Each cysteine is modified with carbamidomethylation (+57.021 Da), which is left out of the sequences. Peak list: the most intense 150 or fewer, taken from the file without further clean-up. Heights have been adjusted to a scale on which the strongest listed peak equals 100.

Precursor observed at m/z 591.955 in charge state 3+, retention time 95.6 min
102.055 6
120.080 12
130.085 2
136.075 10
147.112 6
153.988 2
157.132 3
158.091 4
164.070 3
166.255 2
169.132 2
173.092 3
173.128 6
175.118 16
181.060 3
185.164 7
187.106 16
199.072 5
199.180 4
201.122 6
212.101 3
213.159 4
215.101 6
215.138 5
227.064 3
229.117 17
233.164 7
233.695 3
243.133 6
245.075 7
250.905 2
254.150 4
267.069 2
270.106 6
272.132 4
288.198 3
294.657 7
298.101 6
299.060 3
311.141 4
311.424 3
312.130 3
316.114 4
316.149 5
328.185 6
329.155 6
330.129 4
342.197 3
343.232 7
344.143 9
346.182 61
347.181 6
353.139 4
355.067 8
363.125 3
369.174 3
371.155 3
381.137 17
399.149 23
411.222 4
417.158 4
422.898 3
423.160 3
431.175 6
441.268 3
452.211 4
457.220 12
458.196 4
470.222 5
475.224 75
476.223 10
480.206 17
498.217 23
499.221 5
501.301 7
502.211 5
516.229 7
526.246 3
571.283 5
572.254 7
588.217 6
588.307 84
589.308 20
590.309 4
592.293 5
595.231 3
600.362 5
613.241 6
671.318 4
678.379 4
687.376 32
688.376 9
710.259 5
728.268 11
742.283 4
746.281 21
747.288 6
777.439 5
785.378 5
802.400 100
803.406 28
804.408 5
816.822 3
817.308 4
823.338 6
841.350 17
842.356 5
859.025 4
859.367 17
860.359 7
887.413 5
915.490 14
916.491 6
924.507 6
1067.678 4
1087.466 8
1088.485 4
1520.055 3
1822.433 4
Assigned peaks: 175.118 = y1 +R; 346.182 = y3 +GN; 475.224 = y4 +E; 588.307 = y5 +I; 294.657 = y5^2; 687.376 = y6 +V; 802.400 = y7 +D; 915.490 = y8 +I; 245.075 = b2 +ED; 316.114 = b3 +A; 417.158 = b4 +T; 516.229 = b5 +V; 746.281 = b7 +DD; 859.367 = b8 +L; 1087.466 = b10 +ID; 158.091 = y1-NH3; 272.132 = y2-NH3; 329.155 = y3-NH3; 457.220 = y4-H2O; 458.196 = y4-NH3; 571.283 = y5-NH3; 785.378 = y7-NH3; 227.064 = b2-H2O; 298.101 = b3-H2O; 399.149 = b4-H2O; 498.217 = b5-H2O; 613.241 = b6-H2O; 728.268 = b7-H2O; 841.350 = b8-H2O; 102.055 = a1; 173.092 = int(AT); 173.128 = int(TV-CO); 185.164 = int(VI-CO); 187.106 = int(VD-CO); 201.122 = int(TV); 213.159 = int(VI); 215.101 = int(VD); 215.138 = int(IE-CO); 229.117 = int(DL); 243.133 = int(IE); 316.149 = int(TVD); 328.185 = int(IDV); 330.129 = int(VDD); 344.143 = int(DDL); 431.175 = int(TVDD); 441.268 = int(LIDV); 476.223 = y4 iso1; 499.221 = b5-H2O iso1; 589.308 = y5 iso1; 590.309 = y5 iso2; 688.376 = y6 iso1; 747.288 = b7 iso1; 803.406 = y7 iso1; 804.408 = y7 iso2; 842.356 = b8-H2O iso1; 916.491 = y8 iso1
Proposed peptide: EDATVDDLIDVIEGNR
Reliability: 0.99
Elemental formula: C73H120N20O31 | Monoisotopic mass: 1772.8428 Da | Backbone bonds with an ion: 12 of 15

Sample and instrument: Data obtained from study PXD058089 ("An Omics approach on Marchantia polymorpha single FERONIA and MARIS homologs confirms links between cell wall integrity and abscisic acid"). Biological source: Marchantia polymorpha. Recorded for this sample: run type: fraction series; material: thallus with rhizoids; pooled conditions: Tak-1, Tak-2, Mpfer-1, Mpmri-1; extract: strong cation exchange fractionation; fraction: SCX fraction 5. Protein cleavage by trypsin. These are HCD spectra acquired on Q Exactive Plus.